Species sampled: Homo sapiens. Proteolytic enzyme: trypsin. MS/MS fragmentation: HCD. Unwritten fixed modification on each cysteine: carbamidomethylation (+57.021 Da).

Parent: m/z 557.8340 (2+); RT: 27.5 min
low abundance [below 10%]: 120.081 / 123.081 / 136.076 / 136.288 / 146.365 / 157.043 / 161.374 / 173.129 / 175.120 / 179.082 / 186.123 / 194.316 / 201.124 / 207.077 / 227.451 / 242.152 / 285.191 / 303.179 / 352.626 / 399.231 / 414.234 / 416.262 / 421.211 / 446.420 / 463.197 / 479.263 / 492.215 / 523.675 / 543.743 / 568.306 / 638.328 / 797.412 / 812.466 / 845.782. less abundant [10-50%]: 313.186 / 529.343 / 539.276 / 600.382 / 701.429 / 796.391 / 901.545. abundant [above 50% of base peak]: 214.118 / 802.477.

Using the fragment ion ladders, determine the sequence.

The neutral mass calculated from the precursor m/z 557.8340 and charge 2+ is 1113.653 Da.

y fragments, read from the C-terminus, starting with one water and one proton (19.018):
y1 175.120: +156.102 = R
y2 303.179: +128.059 = Q
y3 416.262: +113.083 = L/I
y4 529.343: +113.081 = L/I
y5 600.382: +71.039 = A
y6 701.429: +101.047 = T
y7 802.477: +101.048 = T
y8 901.545: +99.068 = V
Step from the last y ion to MH+: 213.12 = a gap that could be G + R, or N + V

We read the b series from the N-terminus, starting from a proton (1.007):
b2 214.118: +213.111 = a gap that could be G + R, or N + V
b3 313.186: +99.068 = V
b4 414.234: +101.048 = T

These singly charged ions give only part of the sequence: [213.111]VTTALLQR. I and L are not distinguished.

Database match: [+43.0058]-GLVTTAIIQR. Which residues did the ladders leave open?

213.111: [+43.0058]-GL, 213.111 by calculation
Peptide mass: 1113.651 Da (calculated).

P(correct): 99%
Peaks accounted for: 175.120: y1+ | 303.179: y2+ | 416.262: y3+ | 529.343: y4+ | 600.382: y5+ | 701.429: y6+ | 802.477: y7+ | 901.545: y8+ | 214.118: b2+ | 313.186: b3+ | 414.234: b4+ | 399.231: y3-NH3+ | 568.306: b6-H2O+ | 186.123: a2+ | 285.191: a3+ | 173.129: int(VT-CO) | 201.124: int(VT) | 242.152: int(IQ)